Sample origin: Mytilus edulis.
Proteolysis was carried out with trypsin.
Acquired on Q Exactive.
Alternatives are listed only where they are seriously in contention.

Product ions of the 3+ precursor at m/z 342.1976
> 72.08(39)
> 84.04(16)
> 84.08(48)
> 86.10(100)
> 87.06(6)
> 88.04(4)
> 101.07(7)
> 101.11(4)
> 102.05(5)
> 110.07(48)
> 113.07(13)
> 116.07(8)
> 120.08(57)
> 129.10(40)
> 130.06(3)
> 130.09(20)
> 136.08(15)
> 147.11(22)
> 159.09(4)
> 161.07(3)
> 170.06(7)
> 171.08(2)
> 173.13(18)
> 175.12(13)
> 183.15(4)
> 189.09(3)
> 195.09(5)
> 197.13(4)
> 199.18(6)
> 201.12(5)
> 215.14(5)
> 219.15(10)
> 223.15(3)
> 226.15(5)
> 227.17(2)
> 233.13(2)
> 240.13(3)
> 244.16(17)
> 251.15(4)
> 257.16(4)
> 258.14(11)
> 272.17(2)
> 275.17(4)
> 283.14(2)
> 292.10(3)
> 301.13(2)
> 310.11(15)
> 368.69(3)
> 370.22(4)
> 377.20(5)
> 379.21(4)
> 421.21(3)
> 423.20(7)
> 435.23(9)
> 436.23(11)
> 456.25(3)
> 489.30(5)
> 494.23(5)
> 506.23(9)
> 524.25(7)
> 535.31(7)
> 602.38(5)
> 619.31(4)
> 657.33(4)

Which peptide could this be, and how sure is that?
LDGHLTLQK [firm]

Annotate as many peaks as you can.
ion	m/z
imm Q-17	84.04
imm K-17	84.08
imm L/I	86.10
imm D	88.04
imm Q	101.07
imm K	101.11
imm H	110.07
y1-18	129.10
y1-17	130.09
y1	147.11
a2	201.12
y2-18	257.16
a3	258.14
y2	275.17
int DGH	310.11
y6(2+)	370.22
b4	423.20
y8(2+)	456.25
y4	489.30
y5	602.38
b6-18	619.31

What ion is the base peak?
m/z 86.10 represents imm L/I, namely the immonium ion of leucine or isoleucine.